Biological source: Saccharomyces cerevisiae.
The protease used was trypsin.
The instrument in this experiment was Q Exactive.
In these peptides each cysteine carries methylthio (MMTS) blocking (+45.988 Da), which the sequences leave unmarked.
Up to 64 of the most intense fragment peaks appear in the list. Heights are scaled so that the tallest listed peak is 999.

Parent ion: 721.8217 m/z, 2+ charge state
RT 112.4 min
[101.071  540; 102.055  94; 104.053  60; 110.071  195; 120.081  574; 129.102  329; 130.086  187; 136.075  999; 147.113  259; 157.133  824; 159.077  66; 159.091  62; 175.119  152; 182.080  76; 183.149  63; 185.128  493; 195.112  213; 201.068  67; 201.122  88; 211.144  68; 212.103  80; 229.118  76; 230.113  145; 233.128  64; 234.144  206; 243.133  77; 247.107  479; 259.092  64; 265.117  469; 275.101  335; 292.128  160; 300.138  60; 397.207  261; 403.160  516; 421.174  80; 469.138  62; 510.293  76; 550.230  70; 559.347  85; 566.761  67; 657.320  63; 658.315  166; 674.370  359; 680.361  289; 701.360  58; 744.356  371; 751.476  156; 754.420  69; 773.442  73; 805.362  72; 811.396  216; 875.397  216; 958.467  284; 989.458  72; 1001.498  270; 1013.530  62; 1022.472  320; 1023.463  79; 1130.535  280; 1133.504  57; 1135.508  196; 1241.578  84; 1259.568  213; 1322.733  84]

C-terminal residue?
Lysine, K.

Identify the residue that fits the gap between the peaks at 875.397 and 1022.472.
The distance between the peaks is 147.075, which fits the residue mass of phenylalanine (F), 147.068.

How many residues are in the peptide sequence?
11 amino acid residues.

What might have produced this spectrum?
EYQFMSM(+15.99)LYSK (prob. 99%)

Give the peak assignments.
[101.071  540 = imm Q; 102.055  94 = a1; 104.053  60 = imm M; 110.071  195 = ?; 120.081  574 = imm F; 129.102  329 = y1-H2O; 130.086  187 = y1-NH3; 136.075  999 = imm Y; 147.113  259 = y1; 157.133  824 = ?; 159.077  66 = ?; 159.091  62 = ?; 175.119  152 = ?; 182.080  76 = ?; 183.149  63 = ?; 185.128  493 = ?; 195.112  213 = ?; 201.068  67 = ?; 201.122  88 = ?; 211.144  68 = ?; 212.103  80 = ?; 229.118  76 = ?; 230.113  145 = ?; 233.128  64 = ?; 234.144  206 = y2; 243.133  77 = ?; 247.107  479 = ?; 259.092  64 = ?; 265.117  469 = a2; 275.101  335 = b2-H2O; 292.128  160 = internal YQ; 300.138  60 = ?; 397.207  261 = y3; 403.160  516 = b3-H2O; 421.174  80 = b3; 469.138  62 = ?; 510.293  76 = y4; 550.230  70 = b4-H2O; 559.347  85 = ?; 566.761  67 = y9-H2O^2+; 657.320  63 = y5; 658.315  166 = ?; 674.370  359 = ?; 680.361  289 = y6-CH4SO; 701.360  58 = ?; 744.356  371 = y6; 751.476  156 = ?; 754.420  69 = ?; 773.442  73 = ?; 805.362  72 = ?; 811.396  216 = y7-CH4SO; 875.397  216 = y7; 958.467  284 = y8-CH4SO; 989.458  72 = ?; 1001.498  270 = ?; 1013.530  62 = ?; 1022.472  320 = y8; 1023.463  79 = ?; 1130.535  280 = ?; 1133.504  57 = y9-NH3; 1135.508  196 = ?; 1241.578  84 = ?; 1259.568  213 = ?; 1322.733  84 = ?]

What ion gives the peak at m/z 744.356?
m/z 744.356 is labelled y6, which refers to the last 6 residues (SMLYSK), charge 1+.

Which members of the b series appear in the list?
b3.

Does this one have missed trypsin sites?
It has none.